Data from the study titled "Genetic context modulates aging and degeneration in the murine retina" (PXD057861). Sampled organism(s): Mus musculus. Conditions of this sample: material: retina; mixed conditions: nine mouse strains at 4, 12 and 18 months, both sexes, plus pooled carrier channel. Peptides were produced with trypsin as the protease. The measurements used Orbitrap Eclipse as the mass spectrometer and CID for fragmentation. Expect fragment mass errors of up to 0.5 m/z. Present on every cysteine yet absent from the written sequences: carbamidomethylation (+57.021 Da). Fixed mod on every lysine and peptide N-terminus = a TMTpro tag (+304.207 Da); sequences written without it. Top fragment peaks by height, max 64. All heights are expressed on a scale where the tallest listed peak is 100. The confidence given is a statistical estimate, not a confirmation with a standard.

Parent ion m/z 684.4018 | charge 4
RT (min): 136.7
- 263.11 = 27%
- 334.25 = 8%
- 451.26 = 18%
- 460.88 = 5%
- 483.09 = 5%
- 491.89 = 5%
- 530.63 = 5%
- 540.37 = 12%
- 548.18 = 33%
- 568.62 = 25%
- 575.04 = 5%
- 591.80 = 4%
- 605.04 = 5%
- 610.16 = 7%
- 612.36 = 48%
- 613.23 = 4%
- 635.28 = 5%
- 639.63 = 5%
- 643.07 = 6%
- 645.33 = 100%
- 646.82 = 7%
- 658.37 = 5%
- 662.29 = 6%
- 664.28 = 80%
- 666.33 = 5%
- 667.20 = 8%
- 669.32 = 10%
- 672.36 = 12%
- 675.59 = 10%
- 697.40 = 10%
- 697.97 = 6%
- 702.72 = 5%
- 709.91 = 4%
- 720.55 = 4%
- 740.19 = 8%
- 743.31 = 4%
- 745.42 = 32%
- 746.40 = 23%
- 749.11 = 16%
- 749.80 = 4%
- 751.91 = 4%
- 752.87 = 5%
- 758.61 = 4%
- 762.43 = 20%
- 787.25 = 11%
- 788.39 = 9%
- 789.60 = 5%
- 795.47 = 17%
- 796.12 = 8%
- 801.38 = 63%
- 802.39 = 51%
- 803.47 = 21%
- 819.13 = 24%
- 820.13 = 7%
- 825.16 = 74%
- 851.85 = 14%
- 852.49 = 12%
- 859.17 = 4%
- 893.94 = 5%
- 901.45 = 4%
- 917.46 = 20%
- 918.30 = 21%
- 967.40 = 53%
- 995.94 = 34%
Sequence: LPFKPTTPVIMVGPGTGVAPF - high
PTMs: only the fixed ones; Elemental formula: C118[13C]14H210N24[15N]4O31S; Calculated monoisotopic mass: 2733.5789 Da; Precursor mass error: -0.3 ppm; Cleavages seen: 9 of 20; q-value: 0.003; Source protein: NADPH--cytochrome P450 reductase (Por, P37040); Residues the ladder does not order: L1-K4, P5-T7, P8-V9, P14-V18, P20-F21
Explained peaks:
y2	263.11
y3	334.25
b4++	548.18
b7++	697.40
y8	745.42
b9++	795.47
b10++	851.85
y10	901.45
b11++	917.46
b12++	967.40
b13++	995.94